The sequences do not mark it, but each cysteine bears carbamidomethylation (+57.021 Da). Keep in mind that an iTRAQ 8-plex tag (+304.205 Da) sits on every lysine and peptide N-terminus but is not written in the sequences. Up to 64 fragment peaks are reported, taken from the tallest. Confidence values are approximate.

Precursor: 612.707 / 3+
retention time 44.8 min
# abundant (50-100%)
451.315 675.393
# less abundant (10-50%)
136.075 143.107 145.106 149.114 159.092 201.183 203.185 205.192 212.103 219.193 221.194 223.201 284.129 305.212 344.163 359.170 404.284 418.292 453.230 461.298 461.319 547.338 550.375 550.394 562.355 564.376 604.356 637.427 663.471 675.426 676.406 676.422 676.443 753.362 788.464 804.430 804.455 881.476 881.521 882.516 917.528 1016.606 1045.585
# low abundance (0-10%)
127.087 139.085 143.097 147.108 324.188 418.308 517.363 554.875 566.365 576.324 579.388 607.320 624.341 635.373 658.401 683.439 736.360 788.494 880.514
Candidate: LEQELQQIVK
Confidence in the match: very strong, 99%
Monoisotopic mass: 1835.0978 Da
Intensity explained: 30%
Stretches of unproven order: none
Marked peaks: 451.315 is y1+ | 550.394 is y2+ | 663.471 is y3+ | 418.292 is b1+ | 547.338 is b2+ | 675.393 is b3+ | 804.430 is b4+ | 917.528 is b5+ | 1045.585 is b6+ | 305.212 is whole tag

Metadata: The sample derives from Felis catus. The sample: time: 7 days post-infection. Proteolytic enzyme: trypsin. Acquisition was done on TripleTOF 5600.